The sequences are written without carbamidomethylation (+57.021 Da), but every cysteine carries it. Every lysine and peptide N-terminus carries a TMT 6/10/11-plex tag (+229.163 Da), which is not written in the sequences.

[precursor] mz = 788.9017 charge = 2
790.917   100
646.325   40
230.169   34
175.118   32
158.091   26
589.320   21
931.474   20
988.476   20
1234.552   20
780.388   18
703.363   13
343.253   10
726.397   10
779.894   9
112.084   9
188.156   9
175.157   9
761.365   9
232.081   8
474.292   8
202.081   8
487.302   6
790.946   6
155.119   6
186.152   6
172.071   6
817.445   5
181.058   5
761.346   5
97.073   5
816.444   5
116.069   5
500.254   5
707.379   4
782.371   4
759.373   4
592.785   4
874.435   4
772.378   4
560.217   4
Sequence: IMDNIDVNGNSR
Posterior probability: 0.99
PTMs: only the fixed ones
Formula: C61[13C]4H110N19[15N]O23S
Calculated monoisotopic mass: 1575.7878 Da
Mass error: +0.7 ppm
Cleavages seen: 7 of 11
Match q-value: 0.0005
Order taken from the database: V7-S11
Fragment annotation: y1-NH3 158.091, int NG 172.071, y1 175.118, int NS 202.081, intact tag 230.169, b1 343.253, b2 474.292, b3 589.320, y6 646.325, b4 703.363, y7 761.346, p-H2O^2 779.894, p-NH3^2 780.388, b5 816.444, y8 874.435, b6 931.474, y9 988.476, y11 1234.552

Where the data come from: enzyme=trypsin.